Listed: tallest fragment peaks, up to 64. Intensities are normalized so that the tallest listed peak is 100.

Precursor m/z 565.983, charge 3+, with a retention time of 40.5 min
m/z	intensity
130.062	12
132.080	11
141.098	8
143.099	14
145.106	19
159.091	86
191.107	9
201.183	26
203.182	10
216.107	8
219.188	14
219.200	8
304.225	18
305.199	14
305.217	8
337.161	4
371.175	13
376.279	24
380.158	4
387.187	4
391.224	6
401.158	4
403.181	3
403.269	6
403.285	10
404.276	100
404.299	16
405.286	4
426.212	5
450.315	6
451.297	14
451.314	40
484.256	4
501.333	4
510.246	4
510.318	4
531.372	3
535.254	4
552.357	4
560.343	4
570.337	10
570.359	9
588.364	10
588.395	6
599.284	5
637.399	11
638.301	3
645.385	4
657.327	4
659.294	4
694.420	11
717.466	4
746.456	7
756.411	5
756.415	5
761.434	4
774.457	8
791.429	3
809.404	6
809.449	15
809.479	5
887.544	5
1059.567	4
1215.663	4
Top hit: [iTRAQ8plex]-VPSWLDGWK[iTRAQ8plex] 0.99
Modified residues: an iTRAQ 8-plex tag on the N-terminus and an iTRAQ 8-plex tag on K9
Chemical formula: C67[13C]14H122N18[15N]2O19
Calculated monoisotopic mass: 1694.9606 Da
Observed mass: 1694.927 Da
Order not fixed by the main ion series: none
Peak assignments:
451.314 → y1
637.399 → y2
694.420 → y3
809.449 → y4
404.276 → b1
501.333 → b2
588.364 → b3
774.457 → b4
887.544 → b5
1059.567 → b7
791.429 → y4-H2O
570.359 → b3-H2O
756.415 → b4-H2O
376.279 → a1
746.456 → a4
371.175 → PSW internal
484.256 → PSWL internal
599.284 → PSWLD internal
159.091 → W immonium
305.217 → whole tag
405.286 → b1 iso1

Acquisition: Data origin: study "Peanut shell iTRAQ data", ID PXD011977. Taxonomy: Arachis hypogaea. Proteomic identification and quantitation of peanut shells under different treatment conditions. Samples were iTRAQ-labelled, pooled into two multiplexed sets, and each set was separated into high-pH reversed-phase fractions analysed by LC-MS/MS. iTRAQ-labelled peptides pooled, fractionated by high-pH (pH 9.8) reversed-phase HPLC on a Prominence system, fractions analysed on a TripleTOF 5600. Sample conditions: run type: fraction series; material: shell; extract: high-pH reversed-phase peptide fraction; itraq channels: mixed treatment conditions. Proteins were subjected to digestion with trypsin. Measurements were performed with TripleTOF 5600 as the instrument.